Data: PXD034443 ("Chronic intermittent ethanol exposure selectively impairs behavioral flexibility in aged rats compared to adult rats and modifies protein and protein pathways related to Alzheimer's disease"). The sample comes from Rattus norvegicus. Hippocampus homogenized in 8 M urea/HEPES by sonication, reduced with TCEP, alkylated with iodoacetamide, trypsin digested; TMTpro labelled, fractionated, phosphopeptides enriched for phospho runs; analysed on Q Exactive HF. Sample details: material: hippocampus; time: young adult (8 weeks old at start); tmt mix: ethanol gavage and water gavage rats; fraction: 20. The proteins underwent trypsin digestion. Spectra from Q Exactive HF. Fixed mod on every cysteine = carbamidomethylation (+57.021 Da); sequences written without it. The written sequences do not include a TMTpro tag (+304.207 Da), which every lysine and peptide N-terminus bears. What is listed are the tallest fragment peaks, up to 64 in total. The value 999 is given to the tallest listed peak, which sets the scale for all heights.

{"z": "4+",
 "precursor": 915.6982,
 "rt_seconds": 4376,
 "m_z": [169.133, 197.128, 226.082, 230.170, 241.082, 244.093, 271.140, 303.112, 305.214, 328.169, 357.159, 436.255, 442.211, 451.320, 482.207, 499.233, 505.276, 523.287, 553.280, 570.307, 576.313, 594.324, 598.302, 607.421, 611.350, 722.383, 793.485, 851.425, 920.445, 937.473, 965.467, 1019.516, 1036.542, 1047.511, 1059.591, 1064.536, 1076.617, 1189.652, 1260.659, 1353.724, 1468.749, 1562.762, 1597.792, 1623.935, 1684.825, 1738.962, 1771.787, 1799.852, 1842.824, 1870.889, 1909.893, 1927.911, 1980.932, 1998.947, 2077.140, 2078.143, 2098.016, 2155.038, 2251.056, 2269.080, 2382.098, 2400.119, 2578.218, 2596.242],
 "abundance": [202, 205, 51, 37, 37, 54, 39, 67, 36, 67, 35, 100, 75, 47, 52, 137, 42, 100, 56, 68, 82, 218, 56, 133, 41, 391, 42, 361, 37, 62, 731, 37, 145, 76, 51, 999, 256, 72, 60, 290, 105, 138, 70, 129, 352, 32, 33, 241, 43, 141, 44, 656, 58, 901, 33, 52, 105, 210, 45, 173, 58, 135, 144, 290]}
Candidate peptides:
  MSAQENVPVMNGVAGADSEDYNPWADRK - confident, 99%
Modified residues: only the fixed ones; Calculated monoisotopic mass: 3658.7641 Da; Error: -0.1 ppm; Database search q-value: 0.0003; Protein match: BAR/IMD domain-containing adapter protein 2 (Baiap2, Q6GMN2); Protein positions: 291-318; Order not shown by the fragments: P8-V9, Y21-N22, P23-W24, A25-D26
Fragment ions:
  169.133 internal VP-CO
  197.128 internal VP
  226.082 internal EN-H2O
  244.093 internal EN
  271.140 internal NGV
  303.112 internal MNG
  305.214 tag ion
  328.169 internal PVM
  436.255 b1
  442.211 internal PVMN
  451.320 y1
  499.233 internal PVMNG
  505.276 b2-H2O
  523.287 b2
  576.313 b3-H2O
  594.324 b3
  598.302 internal PVMNGV
  607.421 y2
  722.383 b4
  793.485 y4
  851.425 b5
  937.473 a6
  965.467 b6
  1036.542 a7
  1047.511 b7-NH3
  1059.591 y6-NH3
  1064.536 b7
  1076.617 y6
  1260.659 b9
  1353.724 y8
  1468.749 y9
  1562.762 b12
  1597.792 y10
  1684.825 y11
  1799.852 y12
  1870.889 y13
  1909.893 y14-H2O
  1927.911 y14
  1980.932 y15-H2O
  1998.947 y15
  2098.016 y16
  2155.038 y17
  2251.056 y18-H2O
  2269.080 y18
  2382.098 y19-H2O
  2400.119 y19
  2578.218 y21-H2O
  2596.242 y21